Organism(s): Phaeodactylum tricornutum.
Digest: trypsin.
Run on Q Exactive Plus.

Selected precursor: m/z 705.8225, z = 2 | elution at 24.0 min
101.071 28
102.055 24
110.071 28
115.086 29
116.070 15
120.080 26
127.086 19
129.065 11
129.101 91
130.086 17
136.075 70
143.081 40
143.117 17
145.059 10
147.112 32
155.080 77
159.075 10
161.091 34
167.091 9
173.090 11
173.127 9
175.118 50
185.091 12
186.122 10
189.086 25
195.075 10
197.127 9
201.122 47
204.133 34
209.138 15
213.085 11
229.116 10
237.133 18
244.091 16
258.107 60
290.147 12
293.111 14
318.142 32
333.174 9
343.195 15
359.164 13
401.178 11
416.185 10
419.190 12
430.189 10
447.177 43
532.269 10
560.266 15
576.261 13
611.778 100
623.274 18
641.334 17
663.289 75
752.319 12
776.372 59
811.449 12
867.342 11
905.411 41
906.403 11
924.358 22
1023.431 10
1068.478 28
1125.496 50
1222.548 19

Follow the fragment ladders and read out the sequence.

The 2+ precursor at m/z 705.8225 corresponds to a neutral mass of 1409.630 Da.

y fragments, read from the C-terminus, starting with one water and one proton (19.018):
y1 147.112: +128.094 = K
y2 204.133: +57.021 = G
y3 333.174: +129.041 = E
y5 576.261: +243.087 = a gap, perhaps D + Q, or E + N, or G + W
y6 663.289: +87.028 = S
y7 776.372: +113.083 = L/I
y8 905.411: +129.039 = E
y9 1068.478: +163.067 = Y
y10 1125.496: +57.018 = G
y11 1222.548: +97.052 = P
Spacing between the final y ion and MH+: 188.09 = a gap, perhaps S + T

Partial sequence: (188.09 Da)PGYELS(243.087 Da)EGK. Any L could be I.

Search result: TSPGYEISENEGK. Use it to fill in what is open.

The gap of 188.09 is TS, calculated 188.080.
The gap of 243.087 is EN, calculated 243.086.
The whole peptide comes to 1409.631 Da, against 1409.630 measured.

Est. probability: 99%
Peak labels:
102.055  imm. E
129.101  y1-H2O
130.086  y1-NH3
136.075  imm. Y
147.112  y1
161.091  a2
186.122  y2-H2O
189.086  b2
204.133  y2
318.142  internal PGY
333.174  y3
430.189  y4-NH3
560.266  internal PGYEI
576.261  y5
611.778  y11++
663.289  y6
776.372  y7
905.411  y8
1068.478  y9
1125.496  y10
1222.548  y11